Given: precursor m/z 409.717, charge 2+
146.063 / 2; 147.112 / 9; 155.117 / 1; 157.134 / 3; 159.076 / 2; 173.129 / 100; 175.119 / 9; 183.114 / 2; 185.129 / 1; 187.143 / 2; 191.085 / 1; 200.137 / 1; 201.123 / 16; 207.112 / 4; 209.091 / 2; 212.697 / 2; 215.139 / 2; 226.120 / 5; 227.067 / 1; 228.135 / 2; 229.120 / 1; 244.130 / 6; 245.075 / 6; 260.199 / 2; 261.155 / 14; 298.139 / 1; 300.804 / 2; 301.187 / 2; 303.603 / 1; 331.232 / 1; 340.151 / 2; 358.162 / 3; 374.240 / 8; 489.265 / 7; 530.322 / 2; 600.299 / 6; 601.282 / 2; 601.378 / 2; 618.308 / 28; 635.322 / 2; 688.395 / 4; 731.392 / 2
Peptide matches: {"SLEDLNK": 0.99}
Matched intensity: 80%
Bonds covered: 6 of 6
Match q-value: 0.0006
Protein: Apolipoprotein A-IV (Apoa4, P02651)
Position in protein: 288-294
Organism: Rattus norvegicus
Residues whose order the peaks leave open: none
Matched peaks: 147.11: y1, 261.16: y2, 374.24: y3, 489.27: y4, 618.31: y5, 731.39: y6, 201.12: b2, 244.13: y2-NH3, 600.30: y5-H2O, 601.28: y5-NH3, 183.11: b2-H2O, 173.13: a2, 200.14: internal-LN-CO, 227.07: internal-ED-H2O, 228.14: internal-LN, 229.12: internal-DL, 245.08: internal-ED, 340.15: internal-LED-H2O, 358.16: internal-LED

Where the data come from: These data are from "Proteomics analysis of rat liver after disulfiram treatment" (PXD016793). Sample from Rattus norvegicus. The sample: strain: Sprague-Dawley; material: liver; treatment: none (standard diet alone); dose: 0 mg/kg body weight; medium: standard diet; time: 12 weeks. Digestion protease: trypsin. Acquired on Q Exactive with HCD.